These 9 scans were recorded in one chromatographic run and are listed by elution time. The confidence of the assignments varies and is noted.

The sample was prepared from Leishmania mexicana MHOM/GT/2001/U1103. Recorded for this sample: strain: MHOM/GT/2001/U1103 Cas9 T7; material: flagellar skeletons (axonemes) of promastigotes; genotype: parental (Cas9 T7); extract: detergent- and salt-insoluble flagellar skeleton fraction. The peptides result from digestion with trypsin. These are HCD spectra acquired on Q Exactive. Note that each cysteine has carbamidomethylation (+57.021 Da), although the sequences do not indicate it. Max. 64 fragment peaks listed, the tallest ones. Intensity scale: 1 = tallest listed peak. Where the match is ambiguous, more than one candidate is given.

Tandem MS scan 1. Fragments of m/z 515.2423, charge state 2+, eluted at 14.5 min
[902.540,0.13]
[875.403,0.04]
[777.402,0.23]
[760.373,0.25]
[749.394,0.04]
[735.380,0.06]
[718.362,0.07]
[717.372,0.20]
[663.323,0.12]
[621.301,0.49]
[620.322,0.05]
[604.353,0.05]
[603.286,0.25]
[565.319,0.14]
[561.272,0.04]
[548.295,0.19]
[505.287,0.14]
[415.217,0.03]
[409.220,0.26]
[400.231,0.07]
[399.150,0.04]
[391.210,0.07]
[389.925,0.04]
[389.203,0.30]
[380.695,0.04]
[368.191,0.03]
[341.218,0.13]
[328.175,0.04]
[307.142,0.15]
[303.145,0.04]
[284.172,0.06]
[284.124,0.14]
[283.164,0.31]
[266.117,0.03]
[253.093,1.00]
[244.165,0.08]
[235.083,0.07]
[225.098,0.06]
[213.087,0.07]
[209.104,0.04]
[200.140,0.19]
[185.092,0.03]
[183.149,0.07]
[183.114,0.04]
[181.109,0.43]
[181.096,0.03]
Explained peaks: -
Best candidate: unassigned

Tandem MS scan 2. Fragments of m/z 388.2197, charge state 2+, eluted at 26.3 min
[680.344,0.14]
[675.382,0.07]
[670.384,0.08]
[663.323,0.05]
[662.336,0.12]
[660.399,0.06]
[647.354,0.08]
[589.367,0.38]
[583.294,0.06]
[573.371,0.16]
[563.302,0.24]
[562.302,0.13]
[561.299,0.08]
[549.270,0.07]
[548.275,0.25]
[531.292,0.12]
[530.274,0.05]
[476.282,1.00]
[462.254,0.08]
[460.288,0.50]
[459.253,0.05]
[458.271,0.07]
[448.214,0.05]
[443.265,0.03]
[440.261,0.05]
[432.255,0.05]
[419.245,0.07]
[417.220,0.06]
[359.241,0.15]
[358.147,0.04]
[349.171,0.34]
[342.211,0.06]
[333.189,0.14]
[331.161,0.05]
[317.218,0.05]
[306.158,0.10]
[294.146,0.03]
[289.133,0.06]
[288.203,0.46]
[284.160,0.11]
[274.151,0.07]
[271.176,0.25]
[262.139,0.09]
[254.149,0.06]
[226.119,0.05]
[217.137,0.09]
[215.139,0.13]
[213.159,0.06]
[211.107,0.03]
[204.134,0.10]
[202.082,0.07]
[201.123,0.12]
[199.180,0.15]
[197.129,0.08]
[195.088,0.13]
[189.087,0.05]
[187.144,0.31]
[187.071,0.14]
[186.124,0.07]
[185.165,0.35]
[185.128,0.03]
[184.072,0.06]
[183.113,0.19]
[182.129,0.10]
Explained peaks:
288.203,y2
359.241,y3
460.288,y4
201.123,b2
271.176,y2-17
342.211,y3-17
443.265,y4-17
183.113,b2-18
Best candidate: LSDTALR 75%; DAISTIR 10%

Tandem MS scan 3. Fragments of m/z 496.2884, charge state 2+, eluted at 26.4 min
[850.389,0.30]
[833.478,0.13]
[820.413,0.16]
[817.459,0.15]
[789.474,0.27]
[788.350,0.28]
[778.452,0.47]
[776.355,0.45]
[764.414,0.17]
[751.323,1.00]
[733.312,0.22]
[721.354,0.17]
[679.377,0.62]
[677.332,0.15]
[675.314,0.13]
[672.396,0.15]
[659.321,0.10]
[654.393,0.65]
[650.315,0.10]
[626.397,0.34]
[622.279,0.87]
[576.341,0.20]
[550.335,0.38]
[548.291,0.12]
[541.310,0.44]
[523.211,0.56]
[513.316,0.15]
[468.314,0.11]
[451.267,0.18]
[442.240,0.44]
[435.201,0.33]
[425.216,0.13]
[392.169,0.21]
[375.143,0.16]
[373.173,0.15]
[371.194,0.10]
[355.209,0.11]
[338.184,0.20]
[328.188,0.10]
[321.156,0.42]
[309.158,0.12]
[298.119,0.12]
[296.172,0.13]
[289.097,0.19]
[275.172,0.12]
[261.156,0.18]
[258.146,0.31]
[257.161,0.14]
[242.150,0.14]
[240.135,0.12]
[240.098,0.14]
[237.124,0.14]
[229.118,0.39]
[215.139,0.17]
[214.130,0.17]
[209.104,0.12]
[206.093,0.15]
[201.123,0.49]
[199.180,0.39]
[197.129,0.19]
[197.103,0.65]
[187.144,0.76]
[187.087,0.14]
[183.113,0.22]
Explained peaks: -
Best candidate: not identified
Part of the spectrum fits: AAVEVMCGR, 2+, precursor 496.74. Ions: b3 242.150, b4 371.194, y3 392.169, y4 523.211, y5 622.279, y6 751.323, y7 850.389

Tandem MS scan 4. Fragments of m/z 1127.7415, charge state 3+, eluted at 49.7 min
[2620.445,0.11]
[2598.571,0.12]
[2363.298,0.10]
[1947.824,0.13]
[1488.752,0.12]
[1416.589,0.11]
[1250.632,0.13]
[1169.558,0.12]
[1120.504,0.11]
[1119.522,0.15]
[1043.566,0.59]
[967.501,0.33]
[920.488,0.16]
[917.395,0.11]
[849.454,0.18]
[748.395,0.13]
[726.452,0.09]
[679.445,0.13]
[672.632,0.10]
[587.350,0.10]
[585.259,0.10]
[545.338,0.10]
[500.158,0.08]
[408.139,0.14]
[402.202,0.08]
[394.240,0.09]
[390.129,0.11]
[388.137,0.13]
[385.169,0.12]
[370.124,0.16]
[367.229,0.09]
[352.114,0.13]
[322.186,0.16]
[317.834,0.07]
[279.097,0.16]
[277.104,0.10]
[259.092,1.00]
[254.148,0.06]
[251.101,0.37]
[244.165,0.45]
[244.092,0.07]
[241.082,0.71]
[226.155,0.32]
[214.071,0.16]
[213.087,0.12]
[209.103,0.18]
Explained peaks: -
Best candidate: unidentified

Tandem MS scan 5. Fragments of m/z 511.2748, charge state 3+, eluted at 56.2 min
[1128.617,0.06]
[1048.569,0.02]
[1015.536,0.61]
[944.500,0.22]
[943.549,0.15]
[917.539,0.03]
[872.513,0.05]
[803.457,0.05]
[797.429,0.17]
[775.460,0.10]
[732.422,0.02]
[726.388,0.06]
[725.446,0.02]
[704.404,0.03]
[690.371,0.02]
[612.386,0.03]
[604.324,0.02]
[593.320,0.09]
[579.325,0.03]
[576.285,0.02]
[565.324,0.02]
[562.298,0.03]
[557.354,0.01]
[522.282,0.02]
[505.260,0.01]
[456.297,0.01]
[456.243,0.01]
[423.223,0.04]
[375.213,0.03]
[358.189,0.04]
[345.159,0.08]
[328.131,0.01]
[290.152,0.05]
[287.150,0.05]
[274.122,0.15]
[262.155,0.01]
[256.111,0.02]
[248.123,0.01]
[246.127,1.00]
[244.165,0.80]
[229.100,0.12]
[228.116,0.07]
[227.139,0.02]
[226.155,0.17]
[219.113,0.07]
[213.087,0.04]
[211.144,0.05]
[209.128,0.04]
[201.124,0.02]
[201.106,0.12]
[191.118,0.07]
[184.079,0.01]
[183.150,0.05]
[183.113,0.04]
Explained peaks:
244.165,y2
456.243,y4
274.122,b2
345.159,b3
226.155,y2-18
227.139,y2-17
256.111,b2-18
246.127,a2
183.150,int(PI-28)
191.118,int(AF-28)
211.144,int(PI)
213.087,int(PD)
219.113,int(AF)
290.152,int(AFA)
375.213,int(AFR)
423.223,int(PIPD)
522.282,int(FAFR)
Best candidate: CIAFAFRPIPDPK 60%

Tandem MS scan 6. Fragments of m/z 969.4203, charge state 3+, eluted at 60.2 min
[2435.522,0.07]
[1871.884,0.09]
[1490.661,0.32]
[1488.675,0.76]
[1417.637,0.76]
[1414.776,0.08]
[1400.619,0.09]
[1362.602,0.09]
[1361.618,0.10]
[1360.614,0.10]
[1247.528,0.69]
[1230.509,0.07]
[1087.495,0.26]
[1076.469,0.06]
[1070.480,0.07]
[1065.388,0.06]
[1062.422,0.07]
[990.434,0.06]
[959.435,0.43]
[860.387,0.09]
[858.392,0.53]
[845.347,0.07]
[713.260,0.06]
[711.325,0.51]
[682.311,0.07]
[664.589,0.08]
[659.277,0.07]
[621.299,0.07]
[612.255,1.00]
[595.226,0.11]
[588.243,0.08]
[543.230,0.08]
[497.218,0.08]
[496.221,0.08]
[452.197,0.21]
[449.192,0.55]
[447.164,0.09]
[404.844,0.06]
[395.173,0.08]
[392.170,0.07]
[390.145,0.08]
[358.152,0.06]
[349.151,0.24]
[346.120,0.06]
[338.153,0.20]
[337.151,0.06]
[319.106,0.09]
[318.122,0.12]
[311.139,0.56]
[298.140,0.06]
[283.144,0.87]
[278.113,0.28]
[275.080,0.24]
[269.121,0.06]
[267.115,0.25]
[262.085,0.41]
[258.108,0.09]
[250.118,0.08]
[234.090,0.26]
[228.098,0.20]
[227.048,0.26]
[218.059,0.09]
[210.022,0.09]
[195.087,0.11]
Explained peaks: -
Best candidate: unknown

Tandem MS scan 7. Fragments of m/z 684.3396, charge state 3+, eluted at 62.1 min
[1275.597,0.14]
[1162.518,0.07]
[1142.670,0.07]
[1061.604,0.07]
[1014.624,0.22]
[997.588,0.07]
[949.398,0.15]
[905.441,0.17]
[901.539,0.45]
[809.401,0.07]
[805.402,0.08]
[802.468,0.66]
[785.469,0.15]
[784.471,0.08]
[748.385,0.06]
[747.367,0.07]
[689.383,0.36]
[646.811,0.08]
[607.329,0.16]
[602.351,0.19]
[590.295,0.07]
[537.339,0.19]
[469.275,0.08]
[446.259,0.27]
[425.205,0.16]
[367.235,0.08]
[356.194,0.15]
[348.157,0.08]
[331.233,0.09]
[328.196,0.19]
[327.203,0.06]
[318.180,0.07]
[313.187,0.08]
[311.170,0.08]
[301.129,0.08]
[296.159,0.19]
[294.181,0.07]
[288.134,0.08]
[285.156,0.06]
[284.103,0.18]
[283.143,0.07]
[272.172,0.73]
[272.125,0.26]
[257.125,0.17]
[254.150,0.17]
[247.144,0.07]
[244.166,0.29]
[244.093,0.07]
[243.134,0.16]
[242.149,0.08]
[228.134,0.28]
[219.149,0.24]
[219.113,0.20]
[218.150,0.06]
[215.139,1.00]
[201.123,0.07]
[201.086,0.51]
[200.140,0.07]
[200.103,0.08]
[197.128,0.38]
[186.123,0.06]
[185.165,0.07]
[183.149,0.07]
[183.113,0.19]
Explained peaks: -
Best candidate: not identified

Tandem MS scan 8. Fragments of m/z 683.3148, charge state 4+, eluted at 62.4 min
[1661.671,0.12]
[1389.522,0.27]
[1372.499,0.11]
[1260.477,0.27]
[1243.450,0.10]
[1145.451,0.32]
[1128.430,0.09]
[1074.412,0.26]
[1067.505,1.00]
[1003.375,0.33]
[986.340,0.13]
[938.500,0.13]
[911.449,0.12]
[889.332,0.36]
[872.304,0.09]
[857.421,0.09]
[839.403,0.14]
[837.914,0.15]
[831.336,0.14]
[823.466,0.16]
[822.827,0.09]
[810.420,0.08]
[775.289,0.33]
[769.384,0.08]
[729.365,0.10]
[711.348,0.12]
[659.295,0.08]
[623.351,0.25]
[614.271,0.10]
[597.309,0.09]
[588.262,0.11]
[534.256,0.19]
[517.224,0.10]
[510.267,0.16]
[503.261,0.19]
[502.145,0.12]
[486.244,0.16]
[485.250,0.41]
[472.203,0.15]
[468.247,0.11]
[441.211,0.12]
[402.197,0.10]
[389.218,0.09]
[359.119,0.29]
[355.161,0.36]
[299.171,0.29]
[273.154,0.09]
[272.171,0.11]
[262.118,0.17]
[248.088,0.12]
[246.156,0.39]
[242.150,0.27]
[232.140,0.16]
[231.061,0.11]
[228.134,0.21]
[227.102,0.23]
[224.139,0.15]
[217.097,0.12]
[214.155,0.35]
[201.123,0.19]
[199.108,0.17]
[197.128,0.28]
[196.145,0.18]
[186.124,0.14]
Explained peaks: -
Best candidate: no peptide assigned

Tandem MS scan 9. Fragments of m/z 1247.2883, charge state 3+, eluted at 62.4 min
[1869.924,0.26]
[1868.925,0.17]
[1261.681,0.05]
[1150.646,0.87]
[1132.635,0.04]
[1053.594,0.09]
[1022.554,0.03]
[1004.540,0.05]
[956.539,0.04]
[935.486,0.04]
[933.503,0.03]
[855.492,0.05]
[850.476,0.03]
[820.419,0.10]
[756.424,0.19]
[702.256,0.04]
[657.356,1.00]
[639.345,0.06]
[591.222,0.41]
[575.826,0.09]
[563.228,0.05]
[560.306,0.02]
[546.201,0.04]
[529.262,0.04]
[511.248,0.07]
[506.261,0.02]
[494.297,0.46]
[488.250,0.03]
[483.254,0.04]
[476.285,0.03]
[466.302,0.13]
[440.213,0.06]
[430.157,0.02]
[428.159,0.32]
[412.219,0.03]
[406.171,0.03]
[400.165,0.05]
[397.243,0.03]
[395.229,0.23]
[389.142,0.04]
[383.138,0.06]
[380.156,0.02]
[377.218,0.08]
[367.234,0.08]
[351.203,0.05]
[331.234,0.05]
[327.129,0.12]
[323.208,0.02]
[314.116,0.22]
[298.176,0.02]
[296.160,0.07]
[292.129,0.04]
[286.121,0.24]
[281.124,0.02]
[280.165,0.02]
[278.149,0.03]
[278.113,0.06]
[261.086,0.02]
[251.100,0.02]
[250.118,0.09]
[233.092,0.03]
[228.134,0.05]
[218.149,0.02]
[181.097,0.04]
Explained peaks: -
Best candidate: unassigned